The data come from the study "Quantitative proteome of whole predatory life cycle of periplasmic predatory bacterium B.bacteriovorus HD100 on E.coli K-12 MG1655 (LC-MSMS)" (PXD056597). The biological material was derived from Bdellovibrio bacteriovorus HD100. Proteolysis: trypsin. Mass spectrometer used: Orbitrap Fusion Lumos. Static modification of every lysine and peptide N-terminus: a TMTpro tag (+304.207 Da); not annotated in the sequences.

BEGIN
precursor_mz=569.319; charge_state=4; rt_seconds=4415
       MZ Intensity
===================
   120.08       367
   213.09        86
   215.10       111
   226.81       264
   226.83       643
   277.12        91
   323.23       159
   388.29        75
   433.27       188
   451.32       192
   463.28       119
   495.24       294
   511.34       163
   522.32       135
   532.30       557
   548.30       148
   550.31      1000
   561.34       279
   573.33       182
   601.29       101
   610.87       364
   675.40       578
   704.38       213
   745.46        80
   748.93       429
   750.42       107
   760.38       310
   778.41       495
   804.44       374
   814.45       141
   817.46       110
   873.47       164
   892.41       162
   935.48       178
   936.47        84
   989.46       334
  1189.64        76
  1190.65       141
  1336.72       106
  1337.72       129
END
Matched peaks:
| m/z | ion |
|---|---|
| 451.32 | y1 +K |
| 561.34 | y6 2+ |
| 610.87 | y7 2+ +V |
| 675.40 | y8 2+ +E |
| 748.93 | y9 2+ +F |
| 814.45 | y10 2+ +M |
| 463.28 | b2 +TG |
| 550.31 | b3 +S |
| 778.41 | b5 +PM |
| 532.30 | b3-H2O |
| 522.32 | a3 |
| 750.42 | a5 |
| 277.12 | internal FE |
| 120.08 | immonium F |
Potential peptides:
- TGSPMFEVLTHYRK, 99%
Modified residues: only the fixed ones; Monoisotopic mass: 2273.2488 Da; Matched intensity: 50%; Cleavages seen: 8 of 13; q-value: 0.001; From protein: Capsular polysaccharide synthesis enzyme Cap5G (capG, Q6MME0); Position in protein: 168-181; Taxon: Bdellovibrio bacteriovorus; Observed mass: 2273.247 Da; Stretches of unproven order: T1-G2, L9-R13